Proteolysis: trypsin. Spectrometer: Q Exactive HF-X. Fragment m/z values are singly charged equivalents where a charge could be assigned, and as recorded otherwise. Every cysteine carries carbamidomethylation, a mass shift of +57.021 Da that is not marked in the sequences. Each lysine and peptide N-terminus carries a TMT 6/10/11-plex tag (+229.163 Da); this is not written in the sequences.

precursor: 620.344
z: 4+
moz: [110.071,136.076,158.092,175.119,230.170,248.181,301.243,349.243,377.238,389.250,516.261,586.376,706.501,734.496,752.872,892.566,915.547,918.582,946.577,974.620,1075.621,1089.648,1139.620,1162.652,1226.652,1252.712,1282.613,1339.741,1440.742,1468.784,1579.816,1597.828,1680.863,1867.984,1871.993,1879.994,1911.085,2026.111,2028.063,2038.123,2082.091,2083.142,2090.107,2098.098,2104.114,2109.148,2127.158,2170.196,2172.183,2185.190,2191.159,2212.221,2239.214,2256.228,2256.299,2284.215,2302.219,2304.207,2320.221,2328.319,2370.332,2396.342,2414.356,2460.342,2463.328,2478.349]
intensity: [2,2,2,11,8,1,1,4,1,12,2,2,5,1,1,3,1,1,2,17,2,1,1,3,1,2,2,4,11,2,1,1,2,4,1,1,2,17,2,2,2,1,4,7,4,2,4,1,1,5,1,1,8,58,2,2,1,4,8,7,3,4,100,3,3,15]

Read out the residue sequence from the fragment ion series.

The 4+ precursor at m/z 620.344 corresponds to a neutral mass of 2477.347 Da.

We read the y series from the C-terminus, starting from water plus a proton (19.018):
y1 175.119: +156.101 = R
y3 389.250: +214.131 = maybe L/I + T; order not shown
y 974.620: +585.370 = an unread stretch
y 1089.648: +115.028 = D
y 1252.712: +163.064 = Y
y 1339.741: +87.029 = S
y 1468.784: +129.043 = E
y 1597.828: +129.044 = E
From the end of the y ladder to the whole peptide (MH+): 880.53 = an unread stretch

b series read N-terminus first; origin at a proton (1.007):
b1 377.238: +376.231 = F with the terminal +229.16
b2 734.496: +357.258 = K(+229.16)
b 1139.620: +405.124 = an unread stretch
b 1226.652: +87.032 = S
b 2090.107: +863.455 = an unread stretch
b 2191.159: +101.052 = T
Spacing between the final b ion and MH+ minus water: 269.18 = maybe L/I + R; order not shown

b 734.496 plus y 1597.828 differs from the neutral mass plus two protons by 147.04 = M(+15.99)
b 2191.159 plus y 175.119 differs from the neutral mass plus two protons by 113.08 = L/I

These singly charged ions give only part of the sequence: FKM(ox)EESYD[585.370]TLR. Leu and Ile weigh the same, so both are written L.

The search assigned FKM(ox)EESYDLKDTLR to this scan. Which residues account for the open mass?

- LK(tmt)D: calculated 585.369, observed 585.370
Its calculated mass is 2477.344 Da, and the precursor gives 2477.347.

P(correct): 0.99
Peak assignments:
136.076 → immonium Y
158.092 → y1-NH3
175.119 → y1
230.170 → intact tag
349.243 → a1
377.238 → b1
389.250 → y3
586.376 → DLK internal
706.501 → a2
734.496 → b2
752.872 → b8^2
946.577 → b4-CH4SO
974.620 → y6
1075.621 → b5-CH4SO
1089.648 → y7
1139.620 → b5
1162.652 → b6-CH4SO
1226.652 → b6
1252.712 → y8
1339.741 → y9
1440.742 → b8-CH4SO
1468.784 → y10
1579.816 → y11-H2O
1597.828 → y11
1680.863 → y12-CH4SO
1911.085 → b10-CH4SO
2026.111 → b11-CH4SO
2038.123 → y13-CH4SO
2090.107 → b11
2127.158 → b12-CH4SO
2191.159 → b12
2478.349 → parent